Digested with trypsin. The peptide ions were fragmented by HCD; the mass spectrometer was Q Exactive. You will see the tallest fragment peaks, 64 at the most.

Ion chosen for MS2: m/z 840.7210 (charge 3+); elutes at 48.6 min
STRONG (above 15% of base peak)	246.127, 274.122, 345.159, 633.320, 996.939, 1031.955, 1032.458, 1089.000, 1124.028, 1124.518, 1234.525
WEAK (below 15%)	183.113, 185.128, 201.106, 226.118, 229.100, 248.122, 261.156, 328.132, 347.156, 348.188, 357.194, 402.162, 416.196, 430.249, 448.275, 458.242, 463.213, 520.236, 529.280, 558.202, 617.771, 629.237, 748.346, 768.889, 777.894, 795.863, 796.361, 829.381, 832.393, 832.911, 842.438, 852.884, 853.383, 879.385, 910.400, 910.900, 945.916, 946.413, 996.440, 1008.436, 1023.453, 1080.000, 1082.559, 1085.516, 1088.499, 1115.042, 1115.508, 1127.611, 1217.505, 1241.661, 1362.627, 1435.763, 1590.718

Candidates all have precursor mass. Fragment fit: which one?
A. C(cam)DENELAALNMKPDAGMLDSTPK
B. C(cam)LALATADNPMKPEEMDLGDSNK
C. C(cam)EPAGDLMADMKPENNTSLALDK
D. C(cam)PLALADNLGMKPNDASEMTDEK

Option B. Tally of matched b and y ions: 0 for A, 24 for B, 0 for C and 1 for D.

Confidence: secure
Assignments: {"261.156": "y(2)+ +NK", "348.188": "y(3)+ +S", "463.213": "y(4)+ +D", "520.236": "y(5)+ +G", "633.320": "y(6)+ +L", "748.346": "y(7)+ +D", "879.385": "y(8)+ +M", "1008.436": "y(9)+ +E", "1234.525": "y(11)+ +PE", "617.771": "y(11)++", "1362.627": "y(12)+ +K", "1590.718": "y(14)+ +PM", "795.863": "y(14)++", "852.884": "y(15)++ +N", "910.400": "y(16)++ +D", "945.916": "y(17)++ +A", "996.440": "y(18)++ +T", "1031.955": "y(19)++ +A", "1088.499": "y(20)++ +L", "1124.028": "y(21)++ +A", "274.122": "b(2)+ +C(cam)L", "345.159": "b(3)+ +A", "458.242": "b(4)+ +L", "529.280": "b(5)+ +A", "1217.505": "y(11)-NH3+", "1023.453": "y(19)-NH3++", "1115.508": "y(21)-NH3++", "246.127": "a(2)+", "430.249": "a(4)+", "185.128": "int(LA)", "201.106": "int(PM-CO)", "229.100": "int(PM)", "357.194": "int(PMK)", "402.162": "int(TADN)", "796.361": "y(14)++ M+1", "853.383": "y(15)++ M+1", "910.900": "y(16)++ M+1", "946.413": "y(17)++ M+1", "996.939": "y(18)++ M+1", "1032.458": "y(19)++ M+1", "1089.000": "y(20)++ M+1"}